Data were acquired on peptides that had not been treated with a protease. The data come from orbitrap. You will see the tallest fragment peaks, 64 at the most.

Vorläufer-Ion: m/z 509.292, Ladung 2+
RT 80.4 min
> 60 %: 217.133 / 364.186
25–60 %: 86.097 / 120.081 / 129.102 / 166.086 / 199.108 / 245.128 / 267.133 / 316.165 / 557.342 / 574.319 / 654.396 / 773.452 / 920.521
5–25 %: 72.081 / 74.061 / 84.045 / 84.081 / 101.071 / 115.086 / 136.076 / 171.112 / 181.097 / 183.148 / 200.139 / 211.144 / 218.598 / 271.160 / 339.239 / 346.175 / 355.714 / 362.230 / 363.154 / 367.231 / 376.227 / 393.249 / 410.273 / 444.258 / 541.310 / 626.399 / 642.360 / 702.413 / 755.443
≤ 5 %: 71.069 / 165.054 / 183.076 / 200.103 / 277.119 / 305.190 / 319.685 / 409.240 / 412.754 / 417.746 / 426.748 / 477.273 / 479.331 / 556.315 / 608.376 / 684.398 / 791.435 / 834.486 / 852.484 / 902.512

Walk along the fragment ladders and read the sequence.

A neutral mass of 1016.569 Da follows from the precursor at m/z 509.292 with charge 2+.

y series from the C-terminal end, starting value H2O + H+ (19.018):
y1 166.086: +147.068 = F
y2 267.133: +101.047 = T
y3 364.186: +97.053 = P
y4 477.273: +113.087 = L/I
y5 574.319: +97.046 = P
y6 702.413: +128.094 = K
y7 773.452: +71.039 = A
y8 920.521: +147.069 = F
From the final y ion to the full peptide (MH+): 97.06 = P

From the N-terminus, the b series, with one proton (1.007) as its origin:
b2 245.128: +244.121 = a mass that would fit F + P, or L/I + M
b3 316.165: +71.037 = A
b4 444.258: +128.093 = K
b5 541.310: +97.052 = P
b6 654.396: +113.086 = L/I
b8 852.484: +198.088 = a mass that would fit P + T
Difference between MH+ less water and the last b ion: 147.08 = F

matched_peptide = PFAKPLPTF; calculated_mass = 1016.570 Da. The mass differences alone cannot distinguish L from I.

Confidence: almost certain, 99%
Peak identities:
166.086  y1
267.133  y2
364.186  y3
477.273  y4
574.319  y5
702.413  y6
773.452  y7
920.521  y8
245.128  b2
316.165  b3
444.258  b4
541.310  b5
271.160  b5^2
654.396  b6
376.227  b7^2
852.484  b8
426.748  b8^2
346.175  y3-H2O
556.315  y5-H2O
684.398  y6-H2O
755.443  y7-H2O
902.512  y8-H2O
834.486  b8-H2O
417.746  b8-H2O^2
217.133  a2
626.399  a6
171.112  PT-CO internal
181.097  PT-H2O internal
183.148  PL-CO internal
199.108  PT internal
200.139  AK internal
211.144  PL internal
339.239  KPL internal
409.240  PLPT internal
410.273  AKPL internal
74.061  imm T
84.081  imm K-NH3
86.097  imm L/I
120.081  imm F